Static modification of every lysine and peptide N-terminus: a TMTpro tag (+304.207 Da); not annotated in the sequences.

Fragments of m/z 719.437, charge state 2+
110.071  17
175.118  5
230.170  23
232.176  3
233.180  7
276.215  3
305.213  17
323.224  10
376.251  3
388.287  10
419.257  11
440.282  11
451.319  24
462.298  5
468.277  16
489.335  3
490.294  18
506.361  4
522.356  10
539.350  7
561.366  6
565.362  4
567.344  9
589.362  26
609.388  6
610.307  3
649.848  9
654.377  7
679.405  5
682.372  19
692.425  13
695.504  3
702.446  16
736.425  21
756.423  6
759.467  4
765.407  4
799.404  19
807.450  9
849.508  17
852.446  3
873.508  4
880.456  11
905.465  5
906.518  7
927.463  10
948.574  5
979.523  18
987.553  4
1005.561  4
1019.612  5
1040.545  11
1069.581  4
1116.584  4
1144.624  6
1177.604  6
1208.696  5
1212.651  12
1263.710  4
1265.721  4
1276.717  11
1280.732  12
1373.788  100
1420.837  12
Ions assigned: tag ion = 305.213; b1 = 419.257; y1 = 451.319; a2 = 462.298; b2 = 490.294; a3 = 561.366; y2 = 565.362; b3 = 589.362; y3 = 679.405; b4 = 702.446; y4 = 736.425; b5 = 759.467; y5 = 849.508; b6 = 873.508; y6 = 948.574; b7 = 987.553; y7 = 1019.612
Leading candidate: NAVIGNNK - 0.99
Calculated mass: 1436.8597 Da
Share of listed intensity explained: 28%
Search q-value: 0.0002
Species: Mus musculus
Order not shown by the fragments: none

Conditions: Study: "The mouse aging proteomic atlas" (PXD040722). The sample was sourced from Mus musculus. The sample: strain: C57BL/6J; genotype: wild type; mixed in run: ages 6, 15, 24 and 30 months. For digestion, trypsin was used. The instrument in this experiment was Orbitrap Fusion Lumos.